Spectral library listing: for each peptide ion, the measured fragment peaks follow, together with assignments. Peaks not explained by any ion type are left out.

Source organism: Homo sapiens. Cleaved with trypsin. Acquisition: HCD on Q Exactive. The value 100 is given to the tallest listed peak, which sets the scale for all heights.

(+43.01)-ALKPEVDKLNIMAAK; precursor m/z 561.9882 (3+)
ion at 104.053, 3 "immonium M"
ion at 115.051, 4 "b1"
ion at 129.103, 100 "y1-H2O"
ion at 130.087, 13 "y1-NH3"
ion at 147.113, 17 "y1"
ion at 200.140, 11 "a2"
ion at 201.123, 5 "y2-NH3"
ion at 218.151, 6 "y2"
ion at 228.135, 9 "b2"
ion at 289.187, 7 "y3"
ion at 326.171, 4 "int PEV"
ion at 341.220, 3 "int LNI"
ion at 420.226, 5 "y4"
ion at 441.199, 5 "int PEVD"
ion at 533.313, 3 "y5"
ion at 551.821, 3 "y10(2+)"
ion at 569.296, 6 "int PEVDK"
ion at 616.341, 3 "y11(2+)"
ion at 647.355, 10 "y6"
ion at 664.362, 3 "b6-NH3"
ion at 664.868, 17 "y12(2+)"
ion at 728.916, 3 "y13(2+)"
ion at 760.442, 7 "y7"
ion at 1003.564, 3 "y9"
ion at 1102.633, 3 "y10"
How sure: 85%